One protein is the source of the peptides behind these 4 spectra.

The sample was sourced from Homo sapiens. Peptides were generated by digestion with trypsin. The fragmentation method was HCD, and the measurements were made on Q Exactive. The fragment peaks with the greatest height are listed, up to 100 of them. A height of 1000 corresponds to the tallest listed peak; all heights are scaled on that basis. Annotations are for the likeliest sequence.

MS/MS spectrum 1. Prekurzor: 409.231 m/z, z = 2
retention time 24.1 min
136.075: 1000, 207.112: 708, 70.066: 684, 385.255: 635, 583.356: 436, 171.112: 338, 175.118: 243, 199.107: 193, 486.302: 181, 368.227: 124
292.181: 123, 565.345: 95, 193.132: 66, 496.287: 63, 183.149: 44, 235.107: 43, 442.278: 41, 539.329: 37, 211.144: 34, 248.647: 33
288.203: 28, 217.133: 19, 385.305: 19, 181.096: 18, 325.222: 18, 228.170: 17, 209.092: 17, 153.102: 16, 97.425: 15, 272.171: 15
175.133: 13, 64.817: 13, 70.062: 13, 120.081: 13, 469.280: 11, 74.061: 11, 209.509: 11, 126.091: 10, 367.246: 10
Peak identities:
136.075 Imm-Y
207.112 a2+
70.066 Imm-P
385.255 y3+
583.356 y5+
171.112 int PT-CO
175.118 y1+
199.107 int PT
486.302 y4+
368.227 y3-NH3+
292.181 y5++
565.345 y5-H2O+
183.149 int PL-CO
235.107 b2+
211.144 int PL
288.203 y2+
181.096 int PT-H2O
469.280 y4-NH3+
74.061 Imm-T
367.246 y3-H2O+
Shortlist:
  AYPTPLR [good, 95%]

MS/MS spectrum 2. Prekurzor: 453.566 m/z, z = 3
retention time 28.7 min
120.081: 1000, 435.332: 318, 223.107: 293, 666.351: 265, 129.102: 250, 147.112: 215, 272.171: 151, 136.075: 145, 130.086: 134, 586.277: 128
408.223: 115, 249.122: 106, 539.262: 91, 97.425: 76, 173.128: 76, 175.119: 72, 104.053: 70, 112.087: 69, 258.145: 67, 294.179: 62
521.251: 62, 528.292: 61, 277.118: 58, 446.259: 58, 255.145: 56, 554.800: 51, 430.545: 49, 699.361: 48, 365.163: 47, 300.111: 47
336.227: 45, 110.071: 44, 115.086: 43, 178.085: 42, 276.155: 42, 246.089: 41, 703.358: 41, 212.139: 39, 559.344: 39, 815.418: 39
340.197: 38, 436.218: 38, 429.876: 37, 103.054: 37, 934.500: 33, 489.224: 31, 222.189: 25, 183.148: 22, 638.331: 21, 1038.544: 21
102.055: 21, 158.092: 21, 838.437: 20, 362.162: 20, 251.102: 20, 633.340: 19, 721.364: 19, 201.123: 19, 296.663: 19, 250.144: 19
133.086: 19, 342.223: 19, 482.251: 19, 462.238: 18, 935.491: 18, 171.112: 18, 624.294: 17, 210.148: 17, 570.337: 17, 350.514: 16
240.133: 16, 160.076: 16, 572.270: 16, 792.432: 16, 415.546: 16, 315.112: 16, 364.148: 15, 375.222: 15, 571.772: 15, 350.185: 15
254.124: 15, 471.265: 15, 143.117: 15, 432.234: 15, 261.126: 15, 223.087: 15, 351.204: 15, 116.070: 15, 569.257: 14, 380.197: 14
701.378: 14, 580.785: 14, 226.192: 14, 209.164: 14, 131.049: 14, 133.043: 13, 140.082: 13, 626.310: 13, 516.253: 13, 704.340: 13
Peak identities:
120.081 Imm-F
223.107 a2+
129.102 y1-H2O+
147.112 y1+
136.075 Imm-Y
130.086 y1-NH3+
408.223 y4+
539.262 y5+
173.128 int VT-CO
104.053 Imm-M
112.087 Imm-R-NH3
294.179 y2+
521.251 b4+
554.800 y10++
246.089 int MGG
703.358 b6-H2O+
638.331 y6+
838.437 y8+
251.102 b2+
721.364 b6+
201.123 int VT
471.265 int NRVT
261.126 b4++
351.204 y3+
704.340 b6-NH3+
Shortlist:
  SYNRVTVMGGFK [firm, 99%]

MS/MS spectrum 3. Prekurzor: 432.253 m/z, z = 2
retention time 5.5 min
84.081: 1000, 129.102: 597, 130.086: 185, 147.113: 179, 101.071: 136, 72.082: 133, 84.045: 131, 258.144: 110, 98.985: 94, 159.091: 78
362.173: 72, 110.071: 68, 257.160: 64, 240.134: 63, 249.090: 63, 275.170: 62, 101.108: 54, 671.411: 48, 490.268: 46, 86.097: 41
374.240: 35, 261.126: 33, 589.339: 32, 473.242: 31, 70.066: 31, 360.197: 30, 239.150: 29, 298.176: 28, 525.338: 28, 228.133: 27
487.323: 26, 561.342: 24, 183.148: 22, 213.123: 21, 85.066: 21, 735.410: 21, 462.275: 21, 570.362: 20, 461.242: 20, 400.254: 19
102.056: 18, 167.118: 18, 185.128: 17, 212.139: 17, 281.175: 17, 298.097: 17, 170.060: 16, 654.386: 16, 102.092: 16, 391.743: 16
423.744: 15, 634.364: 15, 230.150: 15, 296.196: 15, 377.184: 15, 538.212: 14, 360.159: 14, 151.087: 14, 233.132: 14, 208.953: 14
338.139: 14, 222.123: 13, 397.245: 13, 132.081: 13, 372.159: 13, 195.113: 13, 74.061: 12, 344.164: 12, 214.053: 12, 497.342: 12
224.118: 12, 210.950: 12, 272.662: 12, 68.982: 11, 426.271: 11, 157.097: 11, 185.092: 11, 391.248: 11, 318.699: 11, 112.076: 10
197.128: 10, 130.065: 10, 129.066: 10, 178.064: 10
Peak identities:
84.081 Imm-K-NH3
129.102 y1-H2O+
130.086 y1-NH3+
147.113 y1+
101.071 Imm-Q
72.082 Imm-V
84.045 Imm-Q-NH3
258.144 y2-NH3+
362.173 int TM(+15.99)L
257.160 y2-H2O+
275.170 y2+
101.108 a1+
671.411 y6-CH4SO+
490.268 b4+
86.097 Imm-L/I
374.240 y3+
589.339 b5+
473.242 b4-NH3+
360.197 int M(+15.99)LV
525.338 b5-CH4SO+
487.323 y4+
561.342 a5+
213.123 b2-NH3+
735.410 y6+
462.275 a4+
570.362 y5-CH4SO+
461.242 int TM(+15.99)LV
400.254 precursor-CH4SO++
212.139 b2-H2O+
423.744 precursor-NH3++
634.364 y5+
230.150 b2+
377.184 b3+
360.159 b3-NH3+
74.061 Imm-T
344.164 int TM(+15.99)L-H2O
426.271 b4-CH4SO+
Shortlist:
  KTM(+15.99)LVQK [firm, 99%]

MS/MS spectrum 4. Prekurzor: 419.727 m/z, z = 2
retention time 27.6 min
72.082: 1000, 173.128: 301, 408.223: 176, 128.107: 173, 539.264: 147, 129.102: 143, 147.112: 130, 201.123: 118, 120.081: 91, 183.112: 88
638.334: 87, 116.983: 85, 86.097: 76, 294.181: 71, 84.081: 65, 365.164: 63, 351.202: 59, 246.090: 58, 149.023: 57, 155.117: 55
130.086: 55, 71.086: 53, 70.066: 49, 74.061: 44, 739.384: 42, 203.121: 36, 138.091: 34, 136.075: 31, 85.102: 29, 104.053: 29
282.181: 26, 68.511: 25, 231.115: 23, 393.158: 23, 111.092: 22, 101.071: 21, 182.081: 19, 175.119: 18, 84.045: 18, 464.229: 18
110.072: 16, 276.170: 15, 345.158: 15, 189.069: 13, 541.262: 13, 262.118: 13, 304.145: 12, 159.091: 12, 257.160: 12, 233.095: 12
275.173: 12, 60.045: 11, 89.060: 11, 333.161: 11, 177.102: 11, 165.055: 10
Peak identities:
72.082 Imm-V
173.128 a2+
408.223 y4+
539.264 y5+
129.102 y1-H2O+
147.112 y1+
201.123 b2+
120.081 Imm-F
183.112 b2-H2O+
638.334 y6+
294.181 y2+
84.081 Imm-K-NH3
351.202 y3+
246.090 int MGG
130.086 y1-NH3+
74.061 Imm-T
739.384 y7+
203.121 int VM-CO
104.053 Imm-M
282.181 b3-H2O+
231.115 int VM
393.158 int MGGF
276.170 y2-H2O+
345.158 int VMGG
189.069 int MG
262.118 int GGF
Shortlist:
  VTVMGGFK [firm, 99%]

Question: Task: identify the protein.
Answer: Glycoprotein hormones alpha chain (CGA, P01215).

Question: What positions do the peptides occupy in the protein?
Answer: AYPTPLR (60-66), KTMLVQK (69-75), SYNRVTVMGGFK (88-99), VTVMGGFK (92-99).

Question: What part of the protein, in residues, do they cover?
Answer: Out of 116 residues, 26; that is 22%.